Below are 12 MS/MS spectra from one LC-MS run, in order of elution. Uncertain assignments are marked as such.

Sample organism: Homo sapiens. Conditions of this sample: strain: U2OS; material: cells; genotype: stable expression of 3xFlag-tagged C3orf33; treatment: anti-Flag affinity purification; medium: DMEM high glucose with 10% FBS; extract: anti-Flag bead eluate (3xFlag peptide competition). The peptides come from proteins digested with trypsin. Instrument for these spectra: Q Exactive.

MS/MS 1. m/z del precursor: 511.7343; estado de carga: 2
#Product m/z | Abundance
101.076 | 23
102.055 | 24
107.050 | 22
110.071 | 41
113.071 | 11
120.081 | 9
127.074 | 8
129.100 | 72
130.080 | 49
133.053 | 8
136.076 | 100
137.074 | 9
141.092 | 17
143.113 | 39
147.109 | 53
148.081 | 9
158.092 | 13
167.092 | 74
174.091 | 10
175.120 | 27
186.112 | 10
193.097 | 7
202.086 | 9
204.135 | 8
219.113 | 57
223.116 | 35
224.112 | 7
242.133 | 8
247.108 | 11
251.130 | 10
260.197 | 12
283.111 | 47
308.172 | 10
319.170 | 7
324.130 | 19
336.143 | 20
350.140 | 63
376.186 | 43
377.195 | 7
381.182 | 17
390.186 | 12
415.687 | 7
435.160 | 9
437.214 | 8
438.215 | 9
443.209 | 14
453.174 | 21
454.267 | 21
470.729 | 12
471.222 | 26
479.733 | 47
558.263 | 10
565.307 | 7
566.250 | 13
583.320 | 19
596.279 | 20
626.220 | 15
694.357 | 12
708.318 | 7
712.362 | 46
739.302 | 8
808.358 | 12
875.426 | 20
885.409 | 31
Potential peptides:
#1 M[+15.9949]YEEH[+57.0215]LK (confidence 55%)
#2 M[+15.9949]YEE[+57.0215]HLK (confidence 20%)
Fragment ions, assuming the first: 102.055 (Imm-E); 110.071 (Imm-H); 136.076 (Imm-Y); 247.108 (b(2)-CH4SO); 260.197 (y(2)); 283.111 (a(2)); 435.160 (internal-EEH[+57.0215]-H2O); 437.214 (internal-EH[+57.0215]L); 438.215 (y(6)^2); 453.174 (internal-EEH[+57.0215]); 479.733 (precursor-CH4SO^2); 565.307 (y(4)-H2O); 583.320 (y(4)); 694.357 (y(5)-H2O); 712.362 (y(5)); 875.426 (y(6))

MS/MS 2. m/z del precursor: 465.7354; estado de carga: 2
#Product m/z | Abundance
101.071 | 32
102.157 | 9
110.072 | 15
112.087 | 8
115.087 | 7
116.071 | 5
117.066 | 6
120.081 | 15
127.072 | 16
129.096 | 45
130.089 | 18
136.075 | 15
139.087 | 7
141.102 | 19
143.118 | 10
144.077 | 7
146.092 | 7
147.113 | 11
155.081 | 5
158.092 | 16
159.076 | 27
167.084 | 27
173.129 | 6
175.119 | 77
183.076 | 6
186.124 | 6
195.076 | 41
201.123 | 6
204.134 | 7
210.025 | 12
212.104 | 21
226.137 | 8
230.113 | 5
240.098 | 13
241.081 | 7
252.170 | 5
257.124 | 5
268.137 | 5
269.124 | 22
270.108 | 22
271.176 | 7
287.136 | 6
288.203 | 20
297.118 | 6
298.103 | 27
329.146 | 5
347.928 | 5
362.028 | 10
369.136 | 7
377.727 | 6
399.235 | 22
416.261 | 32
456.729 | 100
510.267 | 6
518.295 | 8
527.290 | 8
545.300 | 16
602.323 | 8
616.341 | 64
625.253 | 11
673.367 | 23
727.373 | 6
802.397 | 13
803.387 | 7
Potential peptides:
#1 [+57.0215]-QEAEQLR (confidence 40%)
#2 QE[+57.0215]AEQLR (confidence 35%)
Fragment ions, assuming the first: 101.071 (Imm-Q); 112.087 (Imm-R-NH3); 158.092 (a(1)); 175.119 (y(1)); 271.176 (y(2)-NH3); 287.136 (a(2)); 288.203 (y(2)); 297.118 (b(2)-H2O); 298.103 (b(2)-NH3); 329.146 (internal-AEQ); 369.136 (b(3)-NH3); 399.235 (y(3)-NH3); 416.261 (y(3)); 456.729 (precursor-H2O^2); 527.290 (y(4)-H2O); 545.300 (y(4)); 616.341 (y(5)); 625.253 (b(5)-H2O); 727.373 (y(6)-H2O)

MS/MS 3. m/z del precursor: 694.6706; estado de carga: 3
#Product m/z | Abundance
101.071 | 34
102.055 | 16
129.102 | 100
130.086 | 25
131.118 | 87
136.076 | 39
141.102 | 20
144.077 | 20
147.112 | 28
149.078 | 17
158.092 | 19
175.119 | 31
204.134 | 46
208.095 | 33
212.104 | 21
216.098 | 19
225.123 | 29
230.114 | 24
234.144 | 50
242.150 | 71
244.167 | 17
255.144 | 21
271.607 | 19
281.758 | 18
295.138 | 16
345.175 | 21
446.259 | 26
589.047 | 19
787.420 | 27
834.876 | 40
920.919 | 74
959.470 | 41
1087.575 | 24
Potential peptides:
#1 LQTASDESYKD[+57.0215]PTNIQSK (confidence 35%)
Fragment ions: 101.071 (Imm-Q); 102.055 (Imm-E); 129.102 (y(1)-H2O); 130.086 (y(1)-NH3); 136.076 (Imm-Y); 147.112 (y(1)); 216.098 (internal-TN); 225.123 (b(2)-NH3); 230.114 (internal-QT); 234.144 (y(2)); 242.150 (b(2)); 345.175 (y(3)-NH3); 787.420 (y(7)); 834.876 (y(14)^2); 920.919 (y(16)^2); 959.470 (y(8)); 1087.575 (y(9))

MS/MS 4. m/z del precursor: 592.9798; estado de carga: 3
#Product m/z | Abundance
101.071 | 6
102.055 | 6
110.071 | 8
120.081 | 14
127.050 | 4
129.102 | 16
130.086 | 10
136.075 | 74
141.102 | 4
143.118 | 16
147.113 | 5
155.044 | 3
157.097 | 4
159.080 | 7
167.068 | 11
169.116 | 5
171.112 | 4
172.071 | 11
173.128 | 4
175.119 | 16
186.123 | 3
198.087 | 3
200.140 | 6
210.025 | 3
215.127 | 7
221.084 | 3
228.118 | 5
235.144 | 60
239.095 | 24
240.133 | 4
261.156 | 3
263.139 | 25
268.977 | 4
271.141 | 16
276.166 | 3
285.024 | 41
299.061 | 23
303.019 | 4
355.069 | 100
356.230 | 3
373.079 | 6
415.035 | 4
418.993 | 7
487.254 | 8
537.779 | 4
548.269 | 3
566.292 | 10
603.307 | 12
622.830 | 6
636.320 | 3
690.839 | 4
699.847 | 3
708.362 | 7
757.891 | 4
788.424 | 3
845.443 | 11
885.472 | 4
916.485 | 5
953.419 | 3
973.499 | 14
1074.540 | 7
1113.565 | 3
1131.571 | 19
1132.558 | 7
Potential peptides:
#1 VYVGNLGTGAGK[+57.0215]GELER (confidence 60%)
#2 VYVGNLGTGAGKGE[+57.0215]LER (confidence 10%)
#3 VYVGNLGTGAGKGELE[+57.0215]R (confidence 5%)
Fragment ions, assuming the first: 102.055 (Imm-E); 136.075 (Imm-Y); 175.119 (y(1)); 235.144 (a(2)); 263.139 (b(2)); 271.141 (internal-VGN); 487.254 (y(9)^2); 537.779 (y(10)^2); 566.292 (y(11)^2); 603.307 (y(5)); 622.830 (y(12)^2); 699.847 (y(14)-NH3^2); 708.362 (y(14)^2); 757.891 (y(15)^2); 788.424 (y(6)); 845.443 (y(7)); 916.485 (y(8)); 973.499 (y(9)); 1074.540 (y(10)); 1113.565 (y(11)-H2O); 1131.571 (y(11))

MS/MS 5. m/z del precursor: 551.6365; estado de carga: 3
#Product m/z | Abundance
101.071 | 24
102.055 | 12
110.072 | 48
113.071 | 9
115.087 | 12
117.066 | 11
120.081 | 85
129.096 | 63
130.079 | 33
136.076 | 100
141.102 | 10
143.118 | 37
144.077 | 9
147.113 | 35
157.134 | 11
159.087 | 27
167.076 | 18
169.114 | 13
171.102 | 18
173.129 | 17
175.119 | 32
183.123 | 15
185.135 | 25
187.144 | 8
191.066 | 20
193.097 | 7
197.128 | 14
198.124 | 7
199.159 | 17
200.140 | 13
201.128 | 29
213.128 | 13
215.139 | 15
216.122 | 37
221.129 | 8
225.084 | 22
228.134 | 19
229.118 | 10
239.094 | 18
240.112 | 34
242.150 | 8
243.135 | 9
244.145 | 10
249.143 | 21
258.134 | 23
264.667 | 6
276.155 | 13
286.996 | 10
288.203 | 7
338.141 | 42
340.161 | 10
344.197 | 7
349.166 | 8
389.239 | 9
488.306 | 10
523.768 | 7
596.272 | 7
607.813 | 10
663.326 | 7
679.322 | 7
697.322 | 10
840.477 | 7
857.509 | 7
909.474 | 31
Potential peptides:
#1 [+57.0215]-SVSHQTVQQLVLEK (confidence 30%)
#2 SVSH[+57.0215]QTVQQLVLEK (confidence 10%)
Fragment ions, assuming the first: 101.071 (Imm-Q); 102.055 (Imm-E); 110.072 (Imm-H); 117.066 (a(1)); 147.113 (y(1)); 276.155 (y(2)); 340.161 (b(6)-H2O^2); 349.166 (b(6)^2); 389.239 (y(3)); 488.306 (y(4)); 596.272 (b(5)); 679.322 (b(6)-H2O); 697.322 (b(6)); 840.477 (y(7)-NH3); 857.509 (y(7))

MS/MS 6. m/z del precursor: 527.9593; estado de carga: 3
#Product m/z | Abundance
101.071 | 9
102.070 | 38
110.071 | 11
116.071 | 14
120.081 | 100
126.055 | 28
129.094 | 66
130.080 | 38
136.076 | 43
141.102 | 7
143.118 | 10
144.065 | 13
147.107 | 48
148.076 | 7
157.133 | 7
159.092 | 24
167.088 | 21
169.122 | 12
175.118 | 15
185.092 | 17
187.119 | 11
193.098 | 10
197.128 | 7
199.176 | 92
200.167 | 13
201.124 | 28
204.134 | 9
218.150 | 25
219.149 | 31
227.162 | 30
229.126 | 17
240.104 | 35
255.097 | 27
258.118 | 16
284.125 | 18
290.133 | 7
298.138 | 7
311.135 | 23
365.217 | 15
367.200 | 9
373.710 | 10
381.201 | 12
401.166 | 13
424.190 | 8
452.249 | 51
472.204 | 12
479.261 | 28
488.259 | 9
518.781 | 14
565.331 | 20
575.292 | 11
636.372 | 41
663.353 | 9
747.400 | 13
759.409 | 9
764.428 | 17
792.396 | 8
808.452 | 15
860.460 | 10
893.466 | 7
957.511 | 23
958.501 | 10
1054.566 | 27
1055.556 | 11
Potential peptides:
#1 LLDSVPPTAISHFK[+57.0215] (confidence 20%)
#2 LLDSVPPTAISH[+57.0215]FK (confidence 15%)
Fragment ions, assuming the first: 110.071 (Imm-H); 120.081 (Imm-F); 204.134 (y(1)); 479.261 (y(8)^2); 488.259 (y(3)); 518.781 (y(9)-H2O^2); 575.292 (y(4)); 759.409 (y(6)); 860.460 (y(7)); 957.511 (y(8)); 1054.566 (y(9))

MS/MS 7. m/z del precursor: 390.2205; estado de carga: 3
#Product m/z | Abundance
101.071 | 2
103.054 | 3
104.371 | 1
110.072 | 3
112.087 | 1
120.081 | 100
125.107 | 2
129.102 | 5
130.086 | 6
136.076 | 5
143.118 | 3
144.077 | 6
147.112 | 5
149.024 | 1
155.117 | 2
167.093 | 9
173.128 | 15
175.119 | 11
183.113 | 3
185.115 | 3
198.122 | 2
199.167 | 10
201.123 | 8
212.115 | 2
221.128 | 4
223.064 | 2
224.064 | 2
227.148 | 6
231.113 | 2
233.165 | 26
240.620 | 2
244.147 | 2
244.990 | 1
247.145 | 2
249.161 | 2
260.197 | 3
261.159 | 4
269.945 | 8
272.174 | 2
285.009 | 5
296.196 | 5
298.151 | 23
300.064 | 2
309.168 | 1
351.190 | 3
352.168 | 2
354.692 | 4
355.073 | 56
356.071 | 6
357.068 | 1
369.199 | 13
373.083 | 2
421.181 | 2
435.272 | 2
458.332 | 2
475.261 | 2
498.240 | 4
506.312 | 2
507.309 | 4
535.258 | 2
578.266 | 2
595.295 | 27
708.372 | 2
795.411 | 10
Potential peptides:
#1 FLLSLPEH[+57.0215]R (confidence 75%)
Fragment ions: 110.072 (Imm-H); 112.087 (Imm-R-NH3); 120.081 (Imm-F); 173.128 (internal-LS-CO); 175.119 (y(1)); 183.113 (internal-LS-H2O); 201.123 (internal-LS); 233.165 (a(2)); 240.620 (y(3)-H2O^2); 261.159 (b(2)); 298.151 (y(4)^2); 351.190 (y(2)-H2O); 352.168 (y(2)-NH3); 354.692 (y(5)^2); 369.199 (y(2)); 421.181 (internal-PEH[+57.0215]); 498.240 (y(3)); 578.266 (y(4)-NH3); 595.295 (y(4)); 708.372 (y(5)); 795.411 (y(6))

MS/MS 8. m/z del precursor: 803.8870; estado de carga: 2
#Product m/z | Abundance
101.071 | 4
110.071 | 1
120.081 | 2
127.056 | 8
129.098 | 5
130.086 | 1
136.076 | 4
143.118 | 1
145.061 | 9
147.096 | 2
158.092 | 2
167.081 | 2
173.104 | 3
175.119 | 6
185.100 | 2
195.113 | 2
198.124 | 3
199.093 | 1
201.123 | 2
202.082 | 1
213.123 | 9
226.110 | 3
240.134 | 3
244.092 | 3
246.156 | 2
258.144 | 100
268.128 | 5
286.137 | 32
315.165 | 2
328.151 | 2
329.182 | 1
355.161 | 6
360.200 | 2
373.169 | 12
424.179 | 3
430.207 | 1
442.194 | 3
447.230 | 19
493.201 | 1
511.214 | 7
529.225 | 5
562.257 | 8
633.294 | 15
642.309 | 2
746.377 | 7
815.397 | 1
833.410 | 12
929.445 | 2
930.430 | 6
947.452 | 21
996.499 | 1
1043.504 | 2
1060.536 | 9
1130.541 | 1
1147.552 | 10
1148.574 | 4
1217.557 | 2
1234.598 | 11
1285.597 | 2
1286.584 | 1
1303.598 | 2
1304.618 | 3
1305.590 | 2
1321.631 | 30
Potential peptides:
#1 [+57.0215]-DISSSLNSLADSNAR (confidence 65%)
#2 D[+57.0215]ISSSLNSLADSNAR (confidence 5%)
Fragment ions, assuming the first: 145.061 (a(1)); 158.092 (y(1)-NH3); 175.119 (y(1)); 201.123 (internal-IS); 202.082 (internal-NS); 246.156 (y(2)); 258.144 (a(2)); 268.128 (b(2)-H2O); 286.137 (b(2)); 315.165 (internal-SLN); 355.161 (b(3)-H2O); 360.200 (y(3)); 373.169 (b(3)); 430.207 (y(4)-NH3); 442.194 (b(4)-H2O); 447.230 (y(4)); 529.225 (b(5)-H2O); 562.257 (y(5)); 633.294 (y(6)); 642.309 (b(6)-H2O); 746.377 (y(7)); 815.397 (y(8)-H2O); 833.410 (y(8)); 929.445 (y(9)-H2O); 930.430 (y(9)-NH3); 947.452 (y(9)); 1043.504 (y(10)-NH3); 1060.536 (y(10)); 1130.541 (y(11)-NH3); 1234.598 (y(12)); 1321.631 (y(13))

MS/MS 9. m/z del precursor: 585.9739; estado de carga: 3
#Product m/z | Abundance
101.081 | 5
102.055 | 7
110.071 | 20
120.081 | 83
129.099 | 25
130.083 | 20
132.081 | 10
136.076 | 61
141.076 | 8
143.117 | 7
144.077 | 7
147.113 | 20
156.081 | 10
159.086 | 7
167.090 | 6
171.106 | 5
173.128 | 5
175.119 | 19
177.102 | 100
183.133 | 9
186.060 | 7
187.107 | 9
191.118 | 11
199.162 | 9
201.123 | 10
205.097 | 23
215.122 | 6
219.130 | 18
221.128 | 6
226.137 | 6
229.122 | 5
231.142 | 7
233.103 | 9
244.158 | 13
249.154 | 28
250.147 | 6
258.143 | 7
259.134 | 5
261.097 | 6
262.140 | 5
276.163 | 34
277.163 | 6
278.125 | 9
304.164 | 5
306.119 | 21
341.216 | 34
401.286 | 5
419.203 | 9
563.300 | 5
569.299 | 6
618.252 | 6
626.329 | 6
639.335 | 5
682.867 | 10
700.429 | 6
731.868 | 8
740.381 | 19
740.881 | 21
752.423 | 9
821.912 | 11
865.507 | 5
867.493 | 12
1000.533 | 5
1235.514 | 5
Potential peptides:
#1 LYDLNHNE[+57.0215]IGELIR (confidence 45%)
#2 LYDLNH[+57.0215]NEIGELIR (confidence 25%)
Fragment ions, assuming the first: 102.055 (Imm-E); 110.071 (Imm-H); 136.076 (Imm-Y); 175.119 (y(1)); 401.286 (y(3)); 569.299 (y(9)^2); 626.329 (y(10)^2); 682.867 (y(11)^2); 700.429 (y(6)); 731.868 (y(12)-NH3^2); 740.381 (y(12)^2); 740.881 (y(12)^2 M+1); 821.912 (y(13)^2); 1000.533 (y(8))

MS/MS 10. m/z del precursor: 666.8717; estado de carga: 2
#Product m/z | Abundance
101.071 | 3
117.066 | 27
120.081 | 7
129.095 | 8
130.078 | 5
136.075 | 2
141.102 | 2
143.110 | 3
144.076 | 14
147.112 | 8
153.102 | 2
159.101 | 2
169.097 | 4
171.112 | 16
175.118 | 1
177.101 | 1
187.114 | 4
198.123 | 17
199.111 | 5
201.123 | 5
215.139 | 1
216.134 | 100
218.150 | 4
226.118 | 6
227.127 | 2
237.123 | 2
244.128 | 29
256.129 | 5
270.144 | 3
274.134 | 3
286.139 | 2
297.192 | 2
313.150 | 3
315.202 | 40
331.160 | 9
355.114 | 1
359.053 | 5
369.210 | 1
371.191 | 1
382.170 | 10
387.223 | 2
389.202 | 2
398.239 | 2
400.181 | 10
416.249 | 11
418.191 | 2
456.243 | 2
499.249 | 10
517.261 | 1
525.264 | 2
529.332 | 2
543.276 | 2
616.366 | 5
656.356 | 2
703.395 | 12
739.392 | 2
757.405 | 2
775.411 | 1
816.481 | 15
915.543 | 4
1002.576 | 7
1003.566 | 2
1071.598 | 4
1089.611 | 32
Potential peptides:
#1 [+57.0215]-SVSSVLSSLTPAK (confidence 70%)
Fragment ions: 117.066 (a(1)); 141.102 (internal-PA-CO); 147.112 (y(1)); 169.097 (internal-PA); 201.123 (y(2)-NH3); 215.139 (internal-LT); 216.134 (a(2)); 218.150 (y(2)); 226.118 (b(2)-H2O); 244.128 (b(2)); 270.144 (internal-TPA); 297.192 (y(3)-H2O); 313.150 (b(3)-H2O); 315.202 (y(3)); 331.160 (b(3)); 387.223 (internal-SSVL); 389.202 (internal-SSLT); 398.239 (y(4)-H2O); 400.181 (b(4)-H2O); 416.249 (y(4)); 418.191 (b(4)); 499.249 (b(5)-H2O); 517.261 (b(5)); 529.332 (y(5)); 616.366 (y(6)); 703.395 (y(7)); 816.481 (y(8)); 915.543 (y(9)); 1002.576 (y(10)); 1071.598 (y(11)-H2O); 1089.611 (y(11))

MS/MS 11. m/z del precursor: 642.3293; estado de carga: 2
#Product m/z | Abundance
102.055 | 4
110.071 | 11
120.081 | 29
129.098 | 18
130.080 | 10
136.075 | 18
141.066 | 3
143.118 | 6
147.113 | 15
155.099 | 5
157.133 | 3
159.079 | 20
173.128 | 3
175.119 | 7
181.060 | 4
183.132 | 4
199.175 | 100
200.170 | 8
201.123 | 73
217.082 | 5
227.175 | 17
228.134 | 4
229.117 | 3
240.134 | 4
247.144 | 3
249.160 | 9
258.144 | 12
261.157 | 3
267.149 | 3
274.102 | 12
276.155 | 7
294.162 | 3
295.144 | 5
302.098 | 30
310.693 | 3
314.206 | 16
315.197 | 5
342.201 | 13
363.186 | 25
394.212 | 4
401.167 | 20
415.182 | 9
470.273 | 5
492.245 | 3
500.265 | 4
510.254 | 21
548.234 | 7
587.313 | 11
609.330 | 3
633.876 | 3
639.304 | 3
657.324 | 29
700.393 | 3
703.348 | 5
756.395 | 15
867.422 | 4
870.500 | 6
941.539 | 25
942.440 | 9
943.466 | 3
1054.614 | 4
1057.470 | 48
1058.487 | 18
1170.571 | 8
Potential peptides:
#1 LLDE[+57.0215]VFFSEK (confidence 75%)
Fragment ions: 102.055 (Imm-E); 120.081 (Imm-F); 147.113 (y(1)); 227.175 (b(2)); 258.144 (y(2)-H2O); 276.155 (y(2)); 314.206 (a(3)); 342.201 (b(3)); 363.186 (y(3)); 394.212 (internal-VFF); 401.167 (internal-DE[+57.0215]V); 415.182 (internal-LDE[+57.0215]); 492.245 (y(4)-H2O); 510.254 (y(4)); 548.234 (internal-DE[+57.0215]VF); 609.330 (b(5)-H2O); 639.304 (y(5)-H2O); 657.324 (y(5)); 756.395 (y(6)); 1057.470 (y(8)); 1170.571 (y(9))

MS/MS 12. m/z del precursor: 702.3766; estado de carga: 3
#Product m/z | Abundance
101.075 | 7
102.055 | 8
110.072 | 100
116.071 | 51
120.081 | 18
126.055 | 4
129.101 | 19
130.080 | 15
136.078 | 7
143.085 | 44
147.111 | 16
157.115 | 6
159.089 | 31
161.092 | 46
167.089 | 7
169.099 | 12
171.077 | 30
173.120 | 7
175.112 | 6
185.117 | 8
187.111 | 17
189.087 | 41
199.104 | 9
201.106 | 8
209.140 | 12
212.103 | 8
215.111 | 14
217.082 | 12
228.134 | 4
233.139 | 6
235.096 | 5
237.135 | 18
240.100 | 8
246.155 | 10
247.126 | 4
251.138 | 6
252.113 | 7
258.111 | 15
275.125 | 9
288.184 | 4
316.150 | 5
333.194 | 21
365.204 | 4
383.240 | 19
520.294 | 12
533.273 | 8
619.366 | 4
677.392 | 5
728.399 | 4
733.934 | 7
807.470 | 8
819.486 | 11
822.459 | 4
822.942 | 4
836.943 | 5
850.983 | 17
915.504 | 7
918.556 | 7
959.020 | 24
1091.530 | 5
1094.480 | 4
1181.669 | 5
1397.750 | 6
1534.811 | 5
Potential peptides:
#1 STSESFIQH[+57.0215]IVSLVHHVK (confidence 70%)
Fragment ions: 102.055 (Imm-E); 110.072 (Imm-H); 120.081 (Imm-F); 129.101 (y(1)-H2O); 147.111 (y(1)); 161.092 (a(2)); 171.077 (b(2)-H2O); 189.087 (b(2)); 209.140 (internal-VH-CO); 217.082 (internal-SE); 237.135 (internal-VH); 258.111 (b(3)-H2O); 275.125 (internal-HH); 383.240 (y(3)); 520.294 (y(4)); 619.366 (y(5)); 677.392 (y(11)^2); 733.934 (y(12)^2); 807.470 (y(13)^2); 819.486 (y(7)); 850.983 (y(14)^2); 915.504 (y(15)^2); 918.556 (y(8)); 959.020 (y(16)^2)